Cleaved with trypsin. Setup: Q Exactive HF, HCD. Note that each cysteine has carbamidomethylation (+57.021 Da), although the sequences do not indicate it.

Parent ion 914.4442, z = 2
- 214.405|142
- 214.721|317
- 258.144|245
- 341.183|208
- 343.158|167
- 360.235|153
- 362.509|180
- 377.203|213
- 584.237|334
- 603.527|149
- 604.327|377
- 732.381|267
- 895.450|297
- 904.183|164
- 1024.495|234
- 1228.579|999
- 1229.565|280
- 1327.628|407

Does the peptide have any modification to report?
Yes. To report: acetylation on K13.

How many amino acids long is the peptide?
It contains 16 residues.

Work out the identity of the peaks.
y2-H2O (258.144); b3 (343.158); y3 (377.203); y5 (604.327); y6 (732.381); y7 (895.450); y8 (1024.495); y10 (1228.579); y11 (1327.628)

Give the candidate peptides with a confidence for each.
VDQSAVGFEYQGK[Acetyl]TEK
Confidence: confident
Close rivals: none found

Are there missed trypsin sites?
No missed sites.

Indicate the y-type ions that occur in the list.
y3, y5, y6, y7, y8, y10 and y11.

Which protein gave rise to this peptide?
Src substrate cortactin (CTTN, Q14247), residues 132 to 147.

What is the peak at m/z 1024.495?
That's y8 at m/z 1024.495, in other words the last 8 residues (EYQGKTEK), charge 1+.